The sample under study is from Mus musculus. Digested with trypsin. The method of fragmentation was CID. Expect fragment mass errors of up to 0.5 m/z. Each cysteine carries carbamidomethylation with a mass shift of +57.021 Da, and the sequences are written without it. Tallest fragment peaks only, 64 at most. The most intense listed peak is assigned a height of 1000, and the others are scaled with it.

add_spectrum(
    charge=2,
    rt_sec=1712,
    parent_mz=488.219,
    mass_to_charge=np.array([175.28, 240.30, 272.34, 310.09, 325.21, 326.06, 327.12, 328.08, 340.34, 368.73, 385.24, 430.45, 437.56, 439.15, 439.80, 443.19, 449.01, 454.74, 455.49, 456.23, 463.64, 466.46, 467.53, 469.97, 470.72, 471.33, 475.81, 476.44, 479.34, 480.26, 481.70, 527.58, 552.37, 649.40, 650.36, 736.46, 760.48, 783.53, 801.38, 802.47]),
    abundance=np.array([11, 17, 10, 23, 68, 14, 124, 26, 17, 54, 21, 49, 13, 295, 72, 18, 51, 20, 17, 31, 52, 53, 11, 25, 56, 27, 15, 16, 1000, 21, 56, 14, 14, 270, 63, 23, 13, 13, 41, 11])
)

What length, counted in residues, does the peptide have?
8 residues in total.

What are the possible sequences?
(-17.03)-QQSPS(+79.97)PIR, probability 95%

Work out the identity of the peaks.
y3 = 385.24; y5 = 649.40; y5++ = 325.21; y6 = 736.46; y6++ = 368.73; b3 = 327.12; b7 = 801.38; b3-NH3 = 310.09; prec-H3PO4++ = 439.15; prec-H2O++ = 479.34; y5 isotope = 650.36; b7 isotope = 802.47

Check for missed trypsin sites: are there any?
None were missed.

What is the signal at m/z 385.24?
m/z 385.24 corresponds to y3, i.e. the last 3 residues (PIR), charge 1+.